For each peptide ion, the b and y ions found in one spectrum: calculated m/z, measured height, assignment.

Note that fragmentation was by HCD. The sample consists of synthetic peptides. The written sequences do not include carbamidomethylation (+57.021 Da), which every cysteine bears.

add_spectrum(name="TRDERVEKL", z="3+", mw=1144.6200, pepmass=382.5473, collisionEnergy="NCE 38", mz=[132.102,258.156,329.667,373.183,443.723,502.226,757.395,773.452], intensity=[4880,4287,8052,10000,2334,1301,1122,793], ann=["y1+","b2+","b5++","b3+","b7++","b4+","b6+","y6+"])

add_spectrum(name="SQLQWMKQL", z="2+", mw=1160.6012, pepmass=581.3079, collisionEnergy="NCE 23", mz=[132.102,216.098,260.160,329.182,388.255,457.241,473.763,515.761,519.296,643.320,705.375,774.360,833.434,946.518,1030.514], intensity=[1276,10000,2310,3218,3582,2087,1090,5044,2067,2183,4800,3333,3694,7354,2461], ann=["y1+","b2+","y2+","b3+","y3+","b4+","y7++","b8++","y4+","b5+","y5+","b6+","y6+","y7+","b8+"])

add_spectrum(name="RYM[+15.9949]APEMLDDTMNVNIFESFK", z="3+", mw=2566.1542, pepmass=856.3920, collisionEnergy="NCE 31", mz=[147.113,381.213,467.207,510.256,538.244,657.324,670.286,764.340,770.408,884.451,895.380,983.520,1008.464,1097.563,1123.491,1228.603,1238.518,1559.705], intensity=[5796,3965,1603,4553,2878,5776,2847,10000,2883,8765,9878,3184,4060,7588,3877,2115,2668,2102], ann=["y1+","y3+","b3+","y4+","b4+","y5+","b11++","b6+","y6+","y7+","b7+","y8+","b8+","y9+","b9+","y10+","b10+","y13+"])

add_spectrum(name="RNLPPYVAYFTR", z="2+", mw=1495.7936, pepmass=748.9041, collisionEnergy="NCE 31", mz=[175.119,271.151,276.167,384.235,420.740,423.235,456.259,508.764,537.790,557.290,586.298,657.336,741.404,756.404,840.473,911.510,1016.520,1074.573,1113.573,1221.641,1226.657,1322.689,1340.700], intensity=[5981,2532,444,4590,2186,355,2661,367,554,5415,264,1019,2788,483,2603,5928,2423,4053,10000,1694,3196,2126,5410], ann=["y1+","b2+","y2+","b3+","b7++","y3+","b8++","y8++","b9++","y9++","y4+","y5+","b6+","y6+","b7+","b8+","y8+","b9+","y9+","b10+","y10+","b11+","y11+"])

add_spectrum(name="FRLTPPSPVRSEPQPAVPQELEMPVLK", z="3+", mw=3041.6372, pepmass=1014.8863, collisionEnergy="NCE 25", mz=[147.113,260.197,304.177,400.227,456.318,518.309,576.338,587.359,592.323,684.375,796.931,829.485,880.976,930.510,1024.546,1043.066,1107.587,1164.129,1183.639,1228.650,1263.175,1294.171,1370.241,1392.231], intensity=[1097,2181,446,347,5405,663,576,2046,452,4460,1475,479,714,10000,922,623,1902,989,1992,5967,620,8906,825,2507], ann=["y1+","y2+","b2+","b7++","y4+","b4+","b10++","y5+","y10++","b12++","b14++","y7+","b16++","b17++","y18++","b19++","b20++","b21++","y10+","b22++","y23++","b23++","y25++","b25++"])

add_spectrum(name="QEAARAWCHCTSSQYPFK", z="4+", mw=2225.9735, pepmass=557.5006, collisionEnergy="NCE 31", mz=[147.113,196.121,258.108,277.652,294.181,370.835,385.198,391.234,424.178,515.882,554.297,555.749,556.284,558.568,559.253,633.619,635.764,657.298,682.356,694.297,700.312,769.388,773.320,813.400,837.349,856.420,957.468,1117.498], intensity=[4004,911,508,441,2351,256,1510,10000,177,782,4146,559,266,191,507,839,172,3240,887,274,1537,2150,2096,347,460,2286,1897,829], ann=["y1+","y3++","b2+","y4++","y2+","b9+++","y6++","y3+","b10+++","b13+++","y4+","b9++","b5+","b14+++","y9++","y15+++","b10++","y16+++","y5+","b17+++","y17+++","y6+","b13++","b7+","b14++","y7+","y8+","y9+"])

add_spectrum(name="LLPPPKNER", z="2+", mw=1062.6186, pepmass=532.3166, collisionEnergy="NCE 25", mz=[175.119,227.175,304.162,322.180,324.228,370.706,419.233,421.281,475.775,643.352,740.405,837.458,889.514], intensity=[51,422,25,90,45,279,10000,16,125,143,356,1019,9], ann=["y1+","b2+","y2+","y5++","b3+","y6++","y7++","b4+","y8++","y5+","y6+","y7+","b8+"])

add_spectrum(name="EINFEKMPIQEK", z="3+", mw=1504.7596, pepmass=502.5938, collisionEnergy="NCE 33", mz=[147.113,243.134,259.153,276.155,307.679,357.177,373.199,404.214,437.247,501.768,504.245,517.298,575.302,614.351,615.813,632.324,688.866,745.391,761.383,873.486,892.423,1002.529,1149.597], intensity=[1225,345,146,908,2520,201,103,1875,651,478,123,1533,1299,10000,78,1920,191,2074,34,740,41,455,40], ann=["y1+","b2+","y4++","y2+","y5++","b3+","y6++","y3+","y7++","y8++","b4+","y4+","y9++","y5+","b10++","y10++","y11++","y6+","b6+","y7+","b7+","y8+","y9+"])

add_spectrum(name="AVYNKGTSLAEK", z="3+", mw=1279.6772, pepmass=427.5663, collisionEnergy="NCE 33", mz=[147.113,171.113,276.155,347.193,417.240,460.277,474.261,555.793,605.327,648.356,705.378,833.473,947.516], intensity=[5596,4294,1438,2803,3635,969,4775,5884,1165,1775,10000,4563,1425], ann=["y1+","b2+","y2+","y3+","y8++","y4+","y9++","y10++","y11++","y6+","y7+","y8+","y9+"])